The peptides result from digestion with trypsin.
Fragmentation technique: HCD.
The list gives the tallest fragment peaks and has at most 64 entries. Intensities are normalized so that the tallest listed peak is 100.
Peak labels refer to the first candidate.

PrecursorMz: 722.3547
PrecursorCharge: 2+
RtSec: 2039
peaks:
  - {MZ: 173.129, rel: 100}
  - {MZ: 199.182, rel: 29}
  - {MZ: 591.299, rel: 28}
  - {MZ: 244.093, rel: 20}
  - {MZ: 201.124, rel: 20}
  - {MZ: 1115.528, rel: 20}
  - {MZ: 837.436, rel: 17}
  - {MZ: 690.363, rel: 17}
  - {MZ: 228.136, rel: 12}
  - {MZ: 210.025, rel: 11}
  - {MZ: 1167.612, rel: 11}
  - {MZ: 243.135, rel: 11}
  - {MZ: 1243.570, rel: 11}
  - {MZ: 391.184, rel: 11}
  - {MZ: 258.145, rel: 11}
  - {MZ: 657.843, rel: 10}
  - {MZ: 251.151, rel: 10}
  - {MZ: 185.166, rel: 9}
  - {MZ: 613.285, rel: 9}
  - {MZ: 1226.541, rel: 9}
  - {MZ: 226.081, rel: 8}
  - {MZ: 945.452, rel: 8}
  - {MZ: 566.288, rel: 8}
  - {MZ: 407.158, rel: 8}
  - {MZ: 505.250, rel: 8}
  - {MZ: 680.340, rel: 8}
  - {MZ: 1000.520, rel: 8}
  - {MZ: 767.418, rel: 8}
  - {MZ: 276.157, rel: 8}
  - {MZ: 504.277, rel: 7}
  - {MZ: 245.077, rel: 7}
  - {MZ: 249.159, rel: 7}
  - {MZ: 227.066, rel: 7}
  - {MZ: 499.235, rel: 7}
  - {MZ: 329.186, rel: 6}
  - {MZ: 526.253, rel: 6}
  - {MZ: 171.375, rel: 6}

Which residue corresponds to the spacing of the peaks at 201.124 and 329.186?
A gap of 128.062 fits glutamine (Q), residue mass 128.059.

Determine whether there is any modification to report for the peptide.
No, there is none to report.

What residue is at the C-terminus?
K, that is, lysine.

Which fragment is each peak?
276.157 [y2 +EK], 391.184 [y3 +D], 591.299 [y5 +SL], 690.363 [y6 +V], 837.436 [y7 +F], 1115.528 [y9 +DY], 201.124 [b2 +SI], 329.186 [b3 +Q], 258.145 [y2-H2O], 613.285 [y10-H2O++], 173.129 [a2], 227.066 [internal DE-H2O], 244.093 [internal QD], 245.077 [internal DE], 407.158 [internal QDY]

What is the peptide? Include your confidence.
SIQDYFVSLDEK (prob. 99%)

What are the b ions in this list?
b2 and b3.

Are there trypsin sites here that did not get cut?
No site was missed.

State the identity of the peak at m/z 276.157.
The m/z 276.157 peak is y2, meaning the last 2 residues (EK), charge 1+.

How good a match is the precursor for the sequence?
The mass error is +1.3 ppm, as the calculated m/z is 722.3537.